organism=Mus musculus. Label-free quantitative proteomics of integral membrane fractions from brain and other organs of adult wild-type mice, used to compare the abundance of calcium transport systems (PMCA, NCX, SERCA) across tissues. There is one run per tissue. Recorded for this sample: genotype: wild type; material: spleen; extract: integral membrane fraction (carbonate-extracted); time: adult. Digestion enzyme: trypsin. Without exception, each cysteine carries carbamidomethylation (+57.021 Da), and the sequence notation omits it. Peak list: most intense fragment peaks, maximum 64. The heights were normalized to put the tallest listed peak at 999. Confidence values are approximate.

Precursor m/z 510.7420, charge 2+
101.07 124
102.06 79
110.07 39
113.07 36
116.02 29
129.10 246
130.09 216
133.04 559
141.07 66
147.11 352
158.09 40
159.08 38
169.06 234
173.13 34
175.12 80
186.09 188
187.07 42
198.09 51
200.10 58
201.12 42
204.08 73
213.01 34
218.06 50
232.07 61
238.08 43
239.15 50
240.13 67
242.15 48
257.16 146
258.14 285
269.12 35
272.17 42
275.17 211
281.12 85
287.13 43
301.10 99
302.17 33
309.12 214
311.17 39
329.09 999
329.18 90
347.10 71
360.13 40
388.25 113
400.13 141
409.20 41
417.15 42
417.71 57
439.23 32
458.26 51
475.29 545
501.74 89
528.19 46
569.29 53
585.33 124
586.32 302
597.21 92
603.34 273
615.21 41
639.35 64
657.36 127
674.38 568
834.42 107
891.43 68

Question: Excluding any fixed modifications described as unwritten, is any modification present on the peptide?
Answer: No, nothing to report.

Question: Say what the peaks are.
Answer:
b3-H2O	329.09
y6	674.38
imm(C(cam))	133.04
y4	475.29
y1	147.11
y5-NH3	586.32
y2-NH3	258.14
y5	603.34
y1-H2O	129.10
b2-H2O	169.06
y1-NH3	130.09
y2	275.17
y2-H2O	257.16
b4-H2O	400.13
y6-NH3	657.36
imm(Q)	101.07
y5-H2O	585.33
y3	388.25
y6-NH3++	329.18
a1	102.06
int. CA-CO	204.08
b3	347.10
y8	891.43
int. CA	232.07
int. AQ	200.10
y7++	417.71
y4-NH3	458.26
int. GC	218.06
int. LQ	242.15
b5-H2O	528.19
int. AQS	287.13
int. GCAQ	417.15
int. SL	201.12
b2	187.07
b6-H2O	615.21
y7-NH3++	409.20
int. CAQ	360.13
a2	159.08
int. AQS-H2O	269.12
int. SL-CO	173.13

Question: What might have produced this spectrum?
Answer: EGCAQSLQK
ID confidence: 99%